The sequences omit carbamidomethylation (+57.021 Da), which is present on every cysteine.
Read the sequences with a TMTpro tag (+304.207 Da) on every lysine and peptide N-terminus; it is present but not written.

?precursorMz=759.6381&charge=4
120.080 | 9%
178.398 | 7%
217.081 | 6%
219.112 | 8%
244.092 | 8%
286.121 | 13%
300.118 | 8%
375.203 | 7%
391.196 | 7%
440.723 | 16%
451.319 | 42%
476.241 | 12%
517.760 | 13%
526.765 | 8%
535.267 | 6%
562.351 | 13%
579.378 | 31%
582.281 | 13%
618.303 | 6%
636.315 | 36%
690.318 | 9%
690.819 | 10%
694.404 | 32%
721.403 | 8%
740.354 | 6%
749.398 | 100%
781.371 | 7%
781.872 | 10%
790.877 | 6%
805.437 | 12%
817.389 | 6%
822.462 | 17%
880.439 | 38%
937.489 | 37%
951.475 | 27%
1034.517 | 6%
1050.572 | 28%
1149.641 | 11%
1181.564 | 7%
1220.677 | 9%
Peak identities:
y1 +K 451.319
y2 +Q 579.378
y3 +D 694.404
y4 +Q 822.462
y5 +D 937.489
y6 +L 1050.572
y7 +V 1149.641
y8 +A 1220.677
b2 +DD 535.267
b3 +T 636.315
b4 +I 749.398
b5 +M 880.439
b6 +A 951.475
b8 +TE 1181.564
y2-17 562.351
y4-17 805.437
b3-18 618.303
b7-18 1034.517
a4 721.403
internal DT 217.081
internal AF 219.112
internal DQ 244.092
internal TAFA 391.196
imm(F) 120.080
Sequence: DDTIMATESEVTAFAVLDQDQK, very strong
Modified residues: only the fixed ones
Mass error: -2.3 ppm
Matched intensity: 77%
Source protein: Adenosine kinase (ADK, P55263)
Protein's organism: Homo sapiens

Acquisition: The sample was taken from Homo sapiens. Sample details: extract: phosphopeptide enrichment (Fe-NTA). Proteins were digested with trypsin. Data were collected with HCD fragmentation on Orbitrap Fusion Lumos.